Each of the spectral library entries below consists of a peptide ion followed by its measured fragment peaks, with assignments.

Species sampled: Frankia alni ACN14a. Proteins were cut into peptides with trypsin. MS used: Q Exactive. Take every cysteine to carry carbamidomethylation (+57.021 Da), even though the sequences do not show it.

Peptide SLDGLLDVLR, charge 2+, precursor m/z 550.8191
900.515; I=0.42 "y8"
883.497; I=0.02 "y8-NH3"
882.505; I=0.03 "y8-H2O"
785.488; I=0.24 "y7"
728.467; I=0.04 "y6"
615.383; I=0.24 "y5"
514.248; I=0.01
502.298; I=0.13 "y4"
486.257; I=0.01 "b5"
468.243; I=0.02 "b5-H2O"
458.260; I=0.02 "a5"
456.224; I=0.02
440.248; I=0.02
390.173; I=0.01
387.272; I=0.14 "y3"
384.211; I=0.01
373.176; I=0.04 "b4"
355.161; I=0.04 "b4-H2O"
353.219; I=0.01
328.191; I=0.01
319.140; I=0.04
316.150; I=0.05 "b3"
298.140; I=0.02 "b3-H2O"
288.203; I=0.03 "y2"
286.140; I=0.05 "int. LDG"
274.186; I=0.01
271.176; I=0.02 "y2-NH3"
269.186; I=0.02
258.144; I=0.02
249.124; I=0.01
241.191; I=0.02
239.095; I=0.03
237.123; I=0.04
235.101; I=0.01
231.114; I=0.01
229.118; I=0.03 "int. LD"
226.118; I=0.05
221.128; I=0.02
215.139; I=0.01
201.123; I=0.25 "b2"
191.073; I=0.03
187.144; I=0.03
183.113; I=0.01 "b2-H2O"
175.119; I=0.11 "y1"
173.129; I=1.00 "a2"
172.072; I=0.02
171.113; I=0.01 "int. GL"
169.097; I=0.01
158.092; I=0.01 "y1-NH3"
147.047; I=0.08
145.068; I=0.01
143.118; I=0.01 "int. GL-CO"
141.102; I=0.01
136.076; I=0.04
129.102; I=0.01
128.107; I=0.02
120.081; I=0.25
115.087; I=0.01
110.071; I=0.01
102.055; I=0.01
88.040; I=0.01 "imm(D)"
87.056; I=0.03
86.097; I=0.20 "imm(L/I)"
84.045; I=0.01
Reliability: 99%

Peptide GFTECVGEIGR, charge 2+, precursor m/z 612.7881
1055.544; I=0.04
1020.478; I=0.34 "y9"
984.503; I=0.05
920.416; I=0.12
919.431; I=0.40 "y8"
901.417; I=0.08 "y8-H2O"
883.461; I=0.11
871.430; I=0.13
807.473; I=0.12
790.388; I=0.85 "y7"
756.404; I=0.06
728.342; I=0.04
694.392; I=0.16
679.379; I=0.05
657.331; I=0.06
630.358; I=0.56 "y6"
603.790; I=0.04
579.362; I=0.10
577.208; I=0.04 "b5-H2O"
566.293; I=0.05
531.289; I=1.00 "y5"
501.736; I=0.06 "y9-H2O²⁺"
474.268; I=0.10 "y4"
471.273; I=0.12
466.277; I=0.05
446.167; I=0.04
442.235; I=0.09
417.177; I=0.10 "b4-H2O"
400.232; I=0.06
395.699; I=0.06 "y7²⁺"
391.126; I=0.07 "int. TEC"
389.182; I=0.07
373.119; I=0.04 "int. TEC-H2O"
345.225; I=0.28 "y3"
306.145; I=0.19 "b3"
300.155; I=0.04 "int. GEI"
300.118; I=0.05
288.135; I=0.23 "b3-H2O"
272.071; I=0.04
260.140; I=0.06
260.106; I=0.05 "int. CV"
243.134; I=0.10 "int. EI"
242.150; I=0.11
232.140; I=0.27 "y2"
232.111; I=0.07 "int. CV-CO"
231.097; I=0.18 "int. TE"
215.139; I=0.18 "int. EI-CO"
213.087; I=0.11 "int. TE-H2O"
205.097; I=0.34 "b2"
203.102; I=0.16 "int. TE-CO"
197.129; I=0.07
187.144; I=0.20
187.071; I=0.05 "int. GE"
185.092; I=0.05
177.102; I=0.75 "a2"
175.119; I=0.14 "y1"
171.113; I=0.09 "int. IG"
143.118; I=0.10 "int. IG-CO"
142.123; I=0.04
133.043; I=0.12 "imm(C(cam))"
129.102; I=0.05
120.081; I=0.31 "imm(F)"
110.072; I=0.04
86.097; I=0.59 "imm(L/I)"
Reliability: 99%

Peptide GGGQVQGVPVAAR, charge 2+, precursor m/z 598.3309
896.531; I=0.45 "y9"
878.427; I=0.05
877.907; I=0.04
860.440; I=0.06
825.376; I=0.04
797.463; I=0.96 "y8"
780.438; I=0.19 "y8-NH3"
779.454; I=0.06
683.349; I=0.06 "b8"
675.355; I=0.07
669.404; I=0.96 "y7"
648.326; I=0.04
612.382; I=0.10 "y6"
592.000; I=0.06
518.789; I=0.04
513.315; I=1.00 "y5"
510.230; I=0.05 "b6-NH3"
496.290; I=0.11 "y5-NH3"
475.227; I=0.04
465.211; I=0.05
442.277; I=0.20
411.162; I=0.04
400.235; I=0.07
399.197; I=0.17 "b5"
382.171; I=0.18 "b5-NH3"
371.203; I=0.15 "a5"
354.177; I=0.32
345.154; I=0.05
325.150; I=0.08
317.193; I=0.09 "y3"
300.131; I=0.41 "b4"
297.156; I=0.07
288.167; I=0.07
285.155; I=0.08 "int. GQV"
283.103; I=0.07 "b4-NH3"
282.120; I=0.06 "b4-H2O"
272.136; I=0.05 "a4"
268.130; I=0.05
257.161; I=0.04
255.109; I=0.04
251.150; I=0.04
246.157; I=0.07 "y2"
243.109; I=0.10 "int. GGQ"
240.135; I=0.08
228.135; I=0.06 "int. QV"
221.643; I=0.04
197.128; I=0.05 "int. VP"
189.099; I=0.30
186.088; I=0.41 "int. GQ"
185.165; I=0.05
175.119; I=0.26 "y1"
172.072; I=0.14 "b3"
169.133; I=0.06 "int. VP-CO"
147.113; I=0.04
143.081; I=0.05 "int. AA"
136.076; I=0.13
129.102; I=0.09
115.087; I=0.06 "int. AA-CO"
115.050; I=0.06 "b2"
110.072; I=0.18
101.072; I=0.11 "imm(Q)"
86.097; I=0.12
84.081; I=0.04
84.045; I=0.06 "imm(Q-NH3)"
Reliability: 99%

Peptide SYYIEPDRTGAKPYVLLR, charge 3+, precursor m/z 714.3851
1381.673; I=0.05 "b12"
1309.614; I=0.05
1131.583; I=0.06
1117.682; I=0.03 "y10"
1112.559; I=0.04
1042.442; I=0.03
968.517; I=0.06
946.027; I=0.84 "y16²⁺"
938.015; I=0.06
937.530; I=0.05
886.455; I=0.06
885.454; I=0.04
878.384; I=0.05
864.494; I=0.72 "y15²⁺"
856.459; I=0.05
855.988; I=0.04 "y15-NH3²⁺"
855.435; I=0.10
850.900; I=0.09
832.412; I=0.03
826.353; I=0.06
807.952; I=0.59 "y14²⁺"
802.383; I=0.04
801.892; I=0.05
799.447; I=0.14 "y14-H2O²⁺ M+1"
798.950; I=0.11 "y14-H2O²⁺"
762.467; I=0.03
760.472; I=0.41 "y6"
744.853; I=0.03
743.431; I=0.83 "y13²⁺"
734.918; I=0.07 "y13-NH3²⁺"
734.426; I=0.04 "y13-H2O²⁺"
726.390; I=0.15
696.336; I=0.07
687.368; I=0.03
666.323; I=0.05
663.420; I=0.06 "y5"
655.307; I=0.03
637.392; I=0.19 "y11²⁺"
631.355; I=0.07 "y16³⁺ M+1"
631.019; I=0.04 "y16³⁺"
601.312; I=0.05
565.279; I=0.06
556.781; I=0.06
527.253; I=0.05 "b4"
500.355; I=0.07 "y4"
414.166; I=0.29 "b3"
401.288; I=0.03 "y3"
380.739; I=0.08 "y6²⁺"
371.237; I=0.04
369.142; I=0.05
338.181; I=0.04
327.132; I=0.04 "int. YY"
299.138; I=0.04 "int. YY-CO"
277.154; I=0.08 "int. YI"
251.103; I=0.41 "b2"
249.160; I=0.18 "int. YI-CO"
233.129; I=0.03
227.103; I=0.04 "int. EP"
223.108; I=1.00 "a2"
199.144; I=0.04
185.092; I=0.03
178.087; I=0.05
175.119; I=0.16 "y1"
171.149; I=0.09
Reliability: 99%